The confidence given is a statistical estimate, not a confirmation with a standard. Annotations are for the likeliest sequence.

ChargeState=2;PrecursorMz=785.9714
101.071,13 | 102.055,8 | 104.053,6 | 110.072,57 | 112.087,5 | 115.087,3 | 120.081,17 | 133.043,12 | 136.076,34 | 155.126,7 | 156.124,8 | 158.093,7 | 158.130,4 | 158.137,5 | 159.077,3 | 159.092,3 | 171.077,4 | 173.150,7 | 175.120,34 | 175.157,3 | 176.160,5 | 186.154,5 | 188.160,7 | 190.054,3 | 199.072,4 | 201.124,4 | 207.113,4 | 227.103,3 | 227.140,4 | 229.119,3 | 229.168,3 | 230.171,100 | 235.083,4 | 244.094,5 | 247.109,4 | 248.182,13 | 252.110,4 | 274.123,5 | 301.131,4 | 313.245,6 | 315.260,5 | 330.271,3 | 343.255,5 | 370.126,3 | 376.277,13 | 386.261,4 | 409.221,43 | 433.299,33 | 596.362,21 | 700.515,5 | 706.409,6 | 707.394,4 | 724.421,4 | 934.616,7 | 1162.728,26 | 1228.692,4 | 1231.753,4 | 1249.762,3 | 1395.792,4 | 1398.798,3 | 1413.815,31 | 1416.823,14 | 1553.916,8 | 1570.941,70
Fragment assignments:
175.120  y1
409.221  y3
1228.692  y8
343.255  b1
700.515  b2
934.616  b4
1162.728  b6
1249.762  b7
158.093  y1-NH3
1231.753  b7-H2O
315.260  a1
1570.941  prec
112.087  imm R-NH3
120.081  imm F
136.076  imm Y
230.171  whole tag
Ranked matches:
- (+229.16)-IK(+229.16)AYIDSFR [secure, 99%]
Precursor error: -0.1 ppm
Matched intensity: 49%
Backbone bonds with an ion: 6 of 8
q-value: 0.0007
Source protein: Aspartate--tRNA ligase, cytoplasmic (DARS1, P14868)
Location: 452-460
Organism: Homo sapiens

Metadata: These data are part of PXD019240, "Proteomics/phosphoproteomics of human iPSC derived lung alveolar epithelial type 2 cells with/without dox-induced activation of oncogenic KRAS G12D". Source organism: Homo sapiens. Experimental condition: strain: iPSC line with NKX2-1 GFP and SFTPC tdTomato reporters; material: iPSC-derived alveolar epithelial type 2 cells; genotype: doxycycline-inducible KRAS G12D in AAVS1; extract: whole proteome; tmt mix: doxycycline vs vehicle. Proteolytic enzyme: trypsin. Measured on Q Exactive HF-X. The peak lists were processed by MaxQuant, which moves fragments of known charge to their 1+ m/z.